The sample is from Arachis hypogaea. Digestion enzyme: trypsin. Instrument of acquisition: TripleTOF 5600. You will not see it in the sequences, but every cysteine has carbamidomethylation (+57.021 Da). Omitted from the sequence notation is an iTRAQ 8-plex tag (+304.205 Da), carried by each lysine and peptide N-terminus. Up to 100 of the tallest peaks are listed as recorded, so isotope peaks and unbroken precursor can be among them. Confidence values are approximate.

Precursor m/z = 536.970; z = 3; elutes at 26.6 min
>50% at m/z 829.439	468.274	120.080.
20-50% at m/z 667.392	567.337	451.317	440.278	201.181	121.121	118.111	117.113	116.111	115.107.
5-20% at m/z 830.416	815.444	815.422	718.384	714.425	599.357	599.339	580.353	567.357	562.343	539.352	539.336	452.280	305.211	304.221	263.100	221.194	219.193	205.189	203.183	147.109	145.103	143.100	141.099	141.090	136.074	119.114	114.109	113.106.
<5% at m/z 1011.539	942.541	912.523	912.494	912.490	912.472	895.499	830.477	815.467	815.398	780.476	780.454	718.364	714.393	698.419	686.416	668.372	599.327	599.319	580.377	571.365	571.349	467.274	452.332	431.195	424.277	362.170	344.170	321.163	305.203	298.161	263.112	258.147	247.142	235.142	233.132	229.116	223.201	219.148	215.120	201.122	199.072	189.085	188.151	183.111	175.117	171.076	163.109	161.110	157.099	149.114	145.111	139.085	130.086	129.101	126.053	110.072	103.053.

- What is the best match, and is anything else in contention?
  YVFDLSEK
Probability: 0.99

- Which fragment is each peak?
  468.274 → b1+
829.439 → b4+
451.317 → y1+
567.337 → b2+
116.111 → reporter
115.107 → reporter
117.113 → reporter
121.121 → reporter
118.111 → reporter
667.392 → y3+
440.278 → a1+
305.211 → cleaved tag
113.106 → reporter
114.109 → reporter
580.353 → y2+
119.114 → reporter
263.100 → FD internal
136.074 → imm Y
539.352 → a2+
562.343 → y2-H2O+
362.170 → VFD internal
201.122 → LS internal
895.499 → y5+
183.111 → LS-H2O internal
229.116 → DL internal
686.416 → a3+
219.148 → VF-CO internal
247.142 → VF internal
780.476 → y4+
1011.539 → b6-H2O+